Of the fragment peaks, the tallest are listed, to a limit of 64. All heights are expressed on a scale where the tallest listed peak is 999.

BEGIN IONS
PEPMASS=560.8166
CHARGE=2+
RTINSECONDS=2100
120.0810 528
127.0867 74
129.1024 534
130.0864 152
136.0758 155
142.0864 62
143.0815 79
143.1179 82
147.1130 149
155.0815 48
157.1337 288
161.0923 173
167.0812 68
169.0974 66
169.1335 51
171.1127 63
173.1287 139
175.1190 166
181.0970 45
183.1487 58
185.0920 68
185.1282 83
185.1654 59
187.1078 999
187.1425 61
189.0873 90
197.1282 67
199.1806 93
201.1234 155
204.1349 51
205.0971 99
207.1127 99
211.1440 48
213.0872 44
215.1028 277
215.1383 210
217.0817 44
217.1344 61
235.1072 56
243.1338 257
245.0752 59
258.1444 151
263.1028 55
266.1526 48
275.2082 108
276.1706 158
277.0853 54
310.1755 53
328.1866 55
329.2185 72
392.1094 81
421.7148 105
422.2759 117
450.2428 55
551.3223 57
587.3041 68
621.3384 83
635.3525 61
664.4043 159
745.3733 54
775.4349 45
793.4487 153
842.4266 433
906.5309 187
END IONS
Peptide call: DVLEIEFKK
Certainty: 0.99
Modified residues: none
Calculated monoisotopic mass: 1119.6176 Da
Precursor error: +1.0 ppm
Share of listed intensity explained: 43%
Bond coverage: 7 of 8
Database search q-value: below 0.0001
Protein: Argininosuccinate synthase (Ass1, P16460)
Residues: 221-229
Taxon: Mus musculus
Residues whose order the peaks leave open: D1-V2
Identified fragments: immonium F 120.0810 | y1-H2O 129.1024 | y1-NH3 130.0864 | y1 147.1130 | a2 187.1078 | b2 215.1028 | y2 275.2082 | b3-H2O 310.1755 | b3 328.1866 | y3 422.2759 | y4 551.3223 | y5 664.4043 | y6-H2O 775.4349 | y6 793.4487 | y7 906.5309

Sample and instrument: The sample derives from Mus musculus. The study examines how loss of complex I subunit NDUFS4, in a mouse model of Leigh syndrome, affects complex I structure, assembly and function. This dataset gives label-free relative quantification of proteins in kidney mitochondrial membranes from wild-type and ndufs4 knockout littermates, with repeated injections of one sample per genotype. Sample details: material: kidney mitochondrial membranes; genotype: wild type; health: healthy; time: age 4-5 weeks. Digestion was done with trypsin. Fragmentation: HCD; instrument: Q Exactive HF.